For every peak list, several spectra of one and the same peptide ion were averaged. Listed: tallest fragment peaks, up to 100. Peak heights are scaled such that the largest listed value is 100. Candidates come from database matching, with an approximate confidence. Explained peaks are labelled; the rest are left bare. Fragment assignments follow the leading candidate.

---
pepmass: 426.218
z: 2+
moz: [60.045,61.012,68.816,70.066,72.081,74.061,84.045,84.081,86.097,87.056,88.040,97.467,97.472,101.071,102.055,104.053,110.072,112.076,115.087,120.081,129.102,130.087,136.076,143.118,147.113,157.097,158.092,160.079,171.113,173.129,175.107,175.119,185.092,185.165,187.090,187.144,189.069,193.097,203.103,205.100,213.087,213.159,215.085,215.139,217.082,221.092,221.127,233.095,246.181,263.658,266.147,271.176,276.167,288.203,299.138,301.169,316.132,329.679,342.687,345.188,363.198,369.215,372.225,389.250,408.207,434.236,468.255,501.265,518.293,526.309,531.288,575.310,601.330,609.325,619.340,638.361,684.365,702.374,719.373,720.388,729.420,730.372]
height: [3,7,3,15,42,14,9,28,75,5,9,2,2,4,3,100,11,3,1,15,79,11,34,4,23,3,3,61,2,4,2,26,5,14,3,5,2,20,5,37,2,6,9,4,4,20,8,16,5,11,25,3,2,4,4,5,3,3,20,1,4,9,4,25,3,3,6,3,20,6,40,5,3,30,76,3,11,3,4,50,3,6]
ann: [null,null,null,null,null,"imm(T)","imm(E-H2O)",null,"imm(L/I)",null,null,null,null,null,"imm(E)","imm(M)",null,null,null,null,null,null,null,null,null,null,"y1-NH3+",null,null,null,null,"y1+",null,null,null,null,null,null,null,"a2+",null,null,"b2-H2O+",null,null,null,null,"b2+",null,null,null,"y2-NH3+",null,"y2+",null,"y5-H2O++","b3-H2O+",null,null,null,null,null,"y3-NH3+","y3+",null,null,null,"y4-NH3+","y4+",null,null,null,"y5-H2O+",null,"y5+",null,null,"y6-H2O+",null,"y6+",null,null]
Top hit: MTTETLR
Conf.: 0.99
Runners-up: none found
Modified residues: none
Molecular formula: C34H62N10O13S
Calculated mass: 850.4219 Da
Share of listed intensity explained: 42%
From protein: Cytochrome bd-II ubiquinol oxidase subunit 2 (appB, P26458)
Taxon: Escherichia coli
Stretches of unproven order: none

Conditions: The sample was obtained from Escherichia coli. Acquired with HCD fragmentation.